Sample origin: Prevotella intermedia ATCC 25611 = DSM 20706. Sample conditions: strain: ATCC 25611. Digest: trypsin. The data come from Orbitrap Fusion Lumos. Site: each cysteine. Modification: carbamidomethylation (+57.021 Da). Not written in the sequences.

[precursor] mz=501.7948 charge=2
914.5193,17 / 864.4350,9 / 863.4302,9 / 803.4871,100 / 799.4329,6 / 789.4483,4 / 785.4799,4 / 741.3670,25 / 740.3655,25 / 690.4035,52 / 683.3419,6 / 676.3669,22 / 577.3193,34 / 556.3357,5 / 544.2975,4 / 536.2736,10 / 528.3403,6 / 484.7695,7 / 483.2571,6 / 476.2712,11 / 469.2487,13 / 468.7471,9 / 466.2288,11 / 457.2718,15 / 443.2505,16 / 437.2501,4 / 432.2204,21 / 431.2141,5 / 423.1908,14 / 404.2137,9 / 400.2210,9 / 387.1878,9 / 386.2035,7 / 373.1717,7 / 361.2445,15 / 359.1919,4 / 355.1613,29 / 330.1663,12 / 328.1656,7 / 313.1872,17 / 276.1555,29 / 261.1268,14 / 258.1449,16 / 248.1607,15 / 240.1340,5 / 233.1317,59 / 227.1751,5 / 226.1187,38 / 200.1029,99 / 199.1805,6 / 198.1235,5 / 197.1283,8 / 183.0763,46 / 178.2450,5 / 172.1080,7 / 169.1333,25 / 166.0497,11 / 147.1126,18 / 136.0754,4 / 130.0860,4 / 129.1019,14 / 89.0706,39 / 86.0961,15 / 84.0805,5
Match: AQLLTDITK
ID confidence: almost certain
Other contenders: none found
PTMs: none
Chemical formula: C44H79N11O15
Calculated mass: 1001.5757 Da
Share of listed intensity explained: 49%
Precursor neutral mass: 1001.575 Da
Order not shown by the fragments: A1-Q2
Ions assigned:
84.0805  imm. K-NH3
86.0961  imm. L/I
129.1019  y1-H2O
130.0860  y1-NH3
147.1126  y1
172.1080  a2
183.0763  b2-NH3
199.1805  int. LL-CO
200.1029  b2
227.1751  int. LL
248.1607  y2
313.1872  b3
330.1663  int. LTD
361.2445  y3
431.2141  int. TDIT
443.2505  int. LLTD
457.2718  y8-H2O 2+
476.2712  y4
577.3193  y5
690.4035  y6
785.4799  y7-H2O
803.4871  y7
914.5193  y8-NH3
Probably co-isolated: M[Oxidation]LGFLM[Oxidation]EK [z=2] - b2 261.1268, y2 276.1555, y3 423.1908, y4 536.2736, y5 683.3419, y6 740.3655